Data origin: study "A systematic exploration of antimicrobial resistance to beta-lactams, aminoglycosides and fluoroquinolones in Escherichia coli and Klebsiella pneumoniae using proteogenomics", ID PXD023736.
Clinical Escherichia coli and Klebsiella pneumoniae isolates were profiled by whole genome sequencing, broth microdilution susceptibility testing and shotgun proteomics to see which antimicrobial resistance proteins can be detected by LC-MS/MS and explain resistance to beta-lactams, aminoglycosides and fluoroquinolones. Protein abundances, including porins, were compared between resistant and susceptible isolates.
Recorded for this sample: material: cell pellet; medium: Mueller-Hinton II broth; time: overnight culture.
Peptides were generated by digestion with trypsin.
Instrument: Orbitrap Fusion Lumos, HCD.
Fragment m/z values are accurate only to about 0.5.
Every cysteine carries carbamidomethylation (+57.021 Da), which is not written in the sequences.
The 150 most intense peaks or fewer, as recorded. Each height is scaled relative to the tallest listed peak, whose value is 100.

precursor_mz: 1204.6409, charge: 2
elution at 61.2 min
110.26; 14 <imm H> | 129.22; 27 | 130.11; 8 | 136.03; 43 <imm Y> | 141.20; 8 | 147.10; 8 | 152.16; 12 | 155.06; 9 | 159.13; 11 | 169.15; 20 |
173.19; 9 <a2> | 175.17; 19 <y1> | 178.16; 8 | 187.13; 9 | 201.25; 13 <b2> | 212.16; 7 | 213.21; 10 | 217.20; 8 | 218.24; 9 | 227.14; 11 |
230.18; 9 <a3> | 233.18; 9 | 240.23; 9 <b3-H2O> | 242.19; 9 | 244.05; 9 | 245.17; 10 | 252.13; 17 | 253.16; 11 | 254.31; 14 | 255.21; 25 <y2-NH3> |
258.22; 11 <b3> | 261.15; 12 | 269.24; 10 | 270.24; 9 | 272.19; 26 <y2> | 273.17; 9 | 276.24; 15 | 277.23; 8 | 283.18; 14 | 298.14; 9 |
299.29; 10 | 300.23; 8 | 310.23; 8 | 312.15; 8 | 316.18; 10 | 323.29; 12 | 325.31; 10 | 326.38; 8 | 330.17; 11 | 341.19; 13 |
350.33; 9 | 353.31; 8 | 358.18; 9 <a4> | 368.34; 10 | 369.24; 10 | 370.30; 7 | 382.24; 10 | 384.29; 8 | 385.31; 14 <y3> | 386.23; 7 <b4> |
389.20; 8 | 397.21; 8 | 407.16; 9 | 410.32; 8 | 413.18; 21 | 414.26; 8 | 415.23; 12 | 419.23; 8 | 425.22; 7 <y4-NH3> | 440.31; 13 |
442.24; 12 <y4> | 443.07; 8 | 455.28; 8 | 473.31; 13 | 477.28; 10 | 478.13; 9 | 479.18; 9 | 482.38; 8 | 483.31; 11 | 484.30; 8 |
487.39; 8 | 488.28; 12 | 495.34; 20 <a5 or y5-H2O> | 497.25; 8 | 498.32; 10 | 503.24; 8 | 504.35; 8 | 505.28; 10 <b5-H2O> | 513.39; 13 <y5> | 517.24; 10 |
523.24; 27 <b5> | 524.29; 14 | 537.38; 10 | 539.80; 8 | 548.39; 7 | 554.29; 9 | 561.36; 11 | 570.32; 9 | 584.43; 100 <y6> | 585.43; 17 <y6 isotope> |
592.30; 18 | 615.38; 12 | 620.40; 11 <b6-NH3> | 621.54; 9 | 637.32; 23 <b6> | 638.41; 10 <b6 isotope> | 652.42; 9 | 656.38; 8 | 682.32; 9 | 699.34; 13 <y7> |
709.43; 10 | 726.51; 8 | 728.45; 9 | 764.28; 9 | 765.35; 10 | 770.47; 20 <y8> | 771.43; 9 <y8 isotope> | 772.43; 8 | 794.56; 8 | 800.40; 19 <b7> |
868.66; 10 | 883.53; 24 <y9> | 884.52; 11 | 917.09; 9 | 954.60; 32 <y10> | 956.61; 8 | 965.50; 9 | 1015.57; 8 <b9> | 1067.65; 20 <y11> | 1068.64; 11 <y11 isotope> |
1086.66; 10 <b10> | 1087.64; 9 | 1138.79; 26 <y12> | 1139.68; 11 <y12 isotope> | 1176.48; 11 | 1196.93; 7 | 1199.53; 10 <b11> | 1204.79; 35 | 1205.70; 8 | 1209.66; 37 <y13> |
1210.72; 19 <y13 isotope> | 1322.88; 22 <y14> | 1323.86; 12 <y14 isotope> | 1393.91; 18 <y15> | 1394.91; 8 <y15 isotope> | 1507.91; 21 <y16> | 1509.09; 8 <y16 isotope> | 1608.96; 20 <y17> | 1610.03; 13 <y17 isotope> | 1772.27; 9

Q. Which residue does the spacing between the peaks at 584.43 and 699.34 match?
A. The interval measures 114.91 and matches aspartate (D), residue mass 115.03.

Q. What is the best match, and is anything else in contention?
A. LSGQHNYTNALAALALADAAGLPR
Confidence in the match: firm, 99%

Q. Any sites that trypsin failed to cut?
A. Missed cleavages: none.